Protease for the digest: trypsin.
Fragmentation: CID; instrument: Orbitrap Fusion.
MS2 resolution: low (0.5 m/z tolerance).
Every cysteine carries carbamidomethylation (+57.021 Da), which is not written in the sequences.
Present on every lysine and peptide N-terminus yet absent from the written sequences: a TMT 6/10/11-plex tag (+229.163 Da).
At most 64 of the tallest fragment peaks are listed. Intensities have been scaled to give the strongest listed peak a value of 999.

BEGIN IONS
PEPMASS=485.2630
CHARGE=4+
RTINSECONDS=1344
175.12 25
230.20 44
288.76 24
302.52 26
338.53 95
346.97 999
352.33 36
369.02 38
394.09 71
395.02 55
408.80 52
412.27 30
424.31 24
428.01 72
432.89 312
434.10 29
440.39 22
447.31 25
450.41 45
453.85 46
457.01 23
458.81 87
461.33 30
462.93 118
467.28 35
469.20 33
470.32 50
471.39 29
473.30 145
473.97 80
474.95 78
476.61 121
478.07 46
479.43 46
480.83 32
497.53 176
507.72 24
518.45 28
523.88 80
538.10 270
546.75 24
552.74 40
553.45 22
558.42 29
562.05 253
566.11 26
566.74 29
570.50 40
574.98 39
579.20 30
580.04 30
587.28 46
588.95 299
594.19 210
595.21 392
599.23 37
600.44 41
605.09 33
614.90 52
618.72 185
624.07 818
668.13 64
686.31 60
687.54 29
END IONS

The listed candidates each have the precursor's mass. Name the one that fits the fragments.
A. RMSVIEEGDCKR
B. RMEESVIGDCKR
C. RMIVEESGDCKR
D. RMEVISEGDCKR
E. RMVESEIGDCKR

It's A: RMSVIEEGDCKR. Ion types: b and y; matched: 19 for A, 11 for B, 12 for C, 12 for D and 12 for E.

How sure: almost certain
Peak assignments:
* 175.12 = y1
* 346.97 = y3++
* 432.89 = y5++
* 497.53 = y6++
* 562.05 = y7++
* 618.72 = y8++
* 473.30 = b6++
* 538.10 = b7++
* 624.07 = b9++
* 588.95 = b11+++